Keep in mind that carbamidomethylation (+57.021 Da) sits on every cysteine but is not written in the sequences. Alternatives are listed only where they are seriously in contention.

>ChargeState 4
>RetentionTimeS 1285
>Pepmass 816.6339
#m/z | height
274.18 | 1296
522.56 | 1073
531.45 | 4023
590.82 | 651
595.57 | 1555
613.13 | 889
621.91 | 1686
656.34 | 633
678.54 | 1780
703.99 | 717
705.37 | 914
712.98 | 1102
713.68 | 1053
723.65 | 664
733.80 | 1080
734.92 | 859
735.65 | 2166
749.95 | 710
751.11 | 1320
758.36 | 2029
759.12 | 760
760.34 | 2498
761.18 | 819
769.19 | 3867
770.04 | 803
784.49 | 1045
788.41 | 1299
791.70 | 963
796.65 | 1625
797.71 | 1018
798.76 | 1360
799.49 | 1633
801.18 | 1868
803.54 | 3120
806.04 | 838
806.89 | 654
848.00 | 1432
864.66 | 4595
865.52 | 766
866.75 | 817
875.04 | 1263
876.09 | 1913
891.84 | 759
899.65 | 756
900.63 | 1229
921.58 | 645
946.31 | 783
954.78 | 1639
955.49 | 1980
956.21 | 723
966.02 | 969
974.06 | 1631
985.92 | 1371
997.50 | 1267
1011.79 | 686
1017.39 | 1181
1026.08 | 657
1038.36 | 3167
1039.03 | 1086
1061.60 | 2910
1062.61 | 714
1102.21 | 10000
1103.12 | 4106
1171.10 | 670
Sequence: DVMQNHLLQM[Dioxidation]LCLVAM[Oxidation]EKPASTNSDDVR (55%) / DVM[Dioxidation]QNHLLQMLCLVAM[Oxidation]EKPASTNSDDVR (30%) / other (15%)
Too few site-determining ions to place the modification firmly.
Protein: Glucose-6-phosphate 1-dehydrogenase (G6PD, P11413)
Location: 258-285
Taxon: Homo sapiens
Neutral mass: 3262.506 Da
Matched peaks under the best match:
274.18  y2
531.45  y10^2
595.57  y11^2
621.91  b10^2
678.54  b11^2
705.37  y6
758.36  b12^2
769.19  y14^2
788.41  y7-18
864.66  b14^2
875.04  y16^2
1017.39  y26^3
1038.36  b17^2
1061.60  y10 or b9-18
1102.21  b18^2

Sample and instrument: Species: Homo sapiens. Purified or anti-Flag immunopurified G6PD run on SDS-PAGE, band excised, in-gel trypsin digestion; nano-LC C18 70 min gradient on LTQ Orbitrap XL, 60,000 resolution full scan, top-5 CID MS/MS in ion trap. Recorded for this sample: strain: HEK293T; material: Flag-immunopurified G6PD from cells; genotype: G6PD site-specific acetyl-lysine K89; extract: in-gel trypsin digest of G6PD band. The digesting enzyme was trypsin. Spectra were acquired by CID fragmentation. Fragment m/z values are accurate only to about 0.5.